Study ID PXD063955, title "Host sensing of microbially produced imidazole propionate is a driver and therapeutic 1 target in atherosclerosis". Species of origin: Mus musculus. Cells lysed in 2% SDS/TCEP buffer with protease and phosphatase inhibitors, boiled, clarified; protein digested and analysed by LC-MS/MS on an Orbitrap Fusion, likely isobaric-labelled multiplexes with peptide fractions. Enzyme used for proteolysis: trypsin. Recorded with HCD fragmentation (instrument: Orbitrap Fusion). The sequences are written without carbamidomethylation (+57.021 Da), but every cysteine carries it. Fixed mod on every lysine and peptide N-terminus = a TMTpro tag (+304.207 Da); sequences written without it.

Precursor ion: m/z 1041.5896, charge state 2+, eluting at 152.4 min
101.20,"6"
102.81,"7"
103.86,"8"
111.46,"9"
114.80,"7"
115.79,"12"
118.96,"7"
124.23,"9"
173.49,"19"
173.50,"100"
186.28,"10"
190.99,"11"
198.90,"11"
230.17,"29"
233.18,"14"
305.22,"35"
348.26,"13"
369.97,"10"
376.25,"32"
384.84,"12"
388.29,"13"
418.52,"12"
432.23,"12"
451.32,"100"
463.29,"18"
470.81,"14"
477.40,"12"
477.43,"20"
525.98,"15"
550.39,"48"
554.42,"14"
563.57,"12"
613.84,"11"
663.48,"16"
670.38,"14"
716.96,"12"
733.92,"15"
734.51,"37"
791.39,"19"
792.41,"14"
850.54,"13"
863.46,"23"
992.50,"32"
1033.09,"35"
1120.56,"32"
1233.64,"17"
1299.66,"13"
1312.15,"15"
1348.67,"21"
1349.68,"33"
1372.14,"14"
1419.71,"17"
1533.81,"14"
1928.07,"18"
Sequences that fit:
- ASSGGQAEQLDALVK [very strong]
PTMs: only the fixed ones | Monoisotopic mass: 2081.1614 Da | Bonds covered: 11 of 14 | Protein: Glutaredoxin-related protein 5, mitochondrial (Glrx5, Q80Y14) | Precursor neutral mass: 2081.165 Da | Order not shown by the fragments: S3-Q6
Peaks accounted for:
451.32: y1
550.39: y2
663.48: y3
734.51: y4
376.25: b1
463.29: b2
792.41: b6
863.46: b7
992.50: b8
1120.56: b9
1233.64: b10
1348.67: b11
1419.71: b12
348.26: a1
1033.09: parent-NH3++
305.22: whole tag
1349.68: b11 iso1